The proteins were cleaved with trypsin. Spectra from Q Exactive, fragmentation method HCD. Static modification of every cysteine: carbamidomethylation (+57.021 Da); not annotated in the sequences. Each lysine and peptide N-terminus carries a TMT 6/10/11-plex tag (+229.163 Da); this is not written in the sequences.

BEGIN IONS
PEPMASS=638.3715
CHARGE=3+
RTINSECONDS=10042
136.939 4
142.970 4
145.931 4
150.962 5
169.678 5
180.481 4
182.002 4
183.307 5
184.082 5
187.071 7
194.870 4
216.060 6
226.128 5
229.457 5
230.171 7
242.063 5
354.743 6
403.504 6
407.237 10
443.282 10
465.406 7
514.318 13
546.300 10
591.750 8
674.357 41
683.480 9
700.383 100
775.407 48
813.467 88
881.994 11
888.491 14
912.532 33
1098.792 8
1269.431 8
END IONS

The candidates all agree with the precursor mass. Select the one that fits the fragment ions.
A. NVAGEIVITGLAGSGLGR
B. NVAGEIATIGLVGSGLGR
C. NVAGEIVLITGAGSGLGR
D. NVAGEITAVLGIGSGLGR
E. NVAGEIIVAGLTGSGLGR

It is C, NVAGEIVLITGAGSGLGR. Matched b and y ion counts: 7 for A, 5 for B, 9 for C, 5 for D and 6 for E.

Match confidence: very high
Matched peaks:
700.383,b5
813.467,b6
775.407,y9
674.357,y8
912.532,b7
888.491,y10
514.318,b3
546.300,y6
443.282,b2
230.171,cleaved tag
187.071,int(GE)